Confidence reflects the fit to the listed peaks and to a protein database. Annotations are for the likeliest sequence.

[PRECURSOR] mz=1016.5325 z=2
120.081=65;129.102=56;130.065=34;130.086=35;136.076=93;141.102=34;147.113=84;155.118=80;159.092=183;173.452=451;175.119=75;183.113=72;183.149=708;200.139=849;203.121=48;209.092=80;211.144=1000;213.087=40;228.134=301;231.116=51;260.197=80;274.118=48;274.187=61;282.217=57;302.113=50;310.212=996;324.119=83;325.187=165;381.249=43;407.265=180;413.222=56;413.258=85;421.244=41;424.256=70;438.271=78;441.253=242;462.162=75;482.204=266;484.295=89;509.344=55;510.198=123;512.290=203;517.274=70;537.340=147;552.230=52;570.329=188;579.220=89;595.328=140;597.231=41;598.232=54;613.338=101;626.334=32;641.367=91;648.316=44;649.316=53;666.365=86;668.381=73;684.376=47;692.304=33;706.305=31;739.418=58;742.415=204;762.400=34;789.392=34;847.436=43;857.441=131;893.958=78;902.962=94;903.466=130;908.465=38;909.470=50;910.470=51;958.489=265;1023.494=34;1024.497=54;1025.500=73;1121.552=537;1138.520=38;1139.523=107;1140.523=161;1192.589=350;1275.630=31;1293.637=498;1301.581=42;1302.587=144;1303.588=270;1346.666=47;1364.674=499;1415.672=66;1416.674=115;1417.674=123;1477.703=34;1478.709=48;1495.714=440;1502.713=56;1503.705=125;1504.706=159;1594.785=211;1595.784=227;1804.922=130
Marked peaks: 147.113 -> y1 +K, 260.197 -> y2 +L, 407.265 -> y3 +F, 570.329 -> y4 +Y, 641.367 -> y5 +A, 742.415 -> y6 +T, 857.441 -> y7 +D, 958.489 -> y8 +T, 1121.552 -> y9 +Y, 1192.589 -> y10 +A, 1293.637 -> y11 +T, 1364.674 -> y12 +A, 1495.714 -> y13 +M, 1594.785 -> y14 +V, 1804.922 -> y16 +PI, 902.962 -> y16²⁺, 228.134 -> b2 +NI, 325.187 -> b3 +P, 438.271 -> b4 +I, 537.340 -> b5 +V, 668.381 -> b6 +M, 739.418 -> b7 +A, 129.102 -> y1-H2O, 130.086 -> y1-NH3, 1275.630 -> y11-H2O, 1346.666 -> y12-H2O, 1477.703 -> y13-H2O, 893.958 -> y16-H2O²⁺, 421.244 -> b4-NH3, 200.139 -> a2, 509.344 -> a5, 183.149 -> int(IP-CO), 203.121 -> int(VM-CO), 211.144 -> int(IP), 231.116 -> int(VM), 310.212 -> int(PIV), 441.253 -> int(PIVM), 512.290 -> int(PIVMA), 613.338 -> int(PIVMAT), 120.081 -> immonium F, 136.076 -> immonium Y, 903.466 -> y16²⁺ iso1, 1478.709 -> y13-H2O iso1, 1595.784 -> y14 iso1
Interpretation: NIPIVMATAYTDTAYFLK - very high, 99%
Mods: none
Elemental formula: C95H146N20O27S
Precursor error: +5.8 ppm
Explained intensity: 68%
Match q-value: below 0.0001
Protein's organism: Sulfurospirillum multivorans
Order taken from the database: N1-I2
Looks chimeric with: EPDWSLYDDFLMNEVR (2+), giving 175.119 -> y1, 274.187 -> y2, 517.274 -> y4, 648.316 -> y5, 908.465 -> y7, 1023.494 -> y8, 1138.520 -> y9, 1301.581 -> y10

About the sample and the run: Species listed for the study: Sulfurospirillum multivorans and Sulfurospirillum cavolei NBRC 109482. Sample conditions: material: cells; extract: crude extract, short SDS gel cleanup. Digestion protease: trypsin. The mass spectrometer used was Orbitrap Fusion, with HCD as the fragmentation method.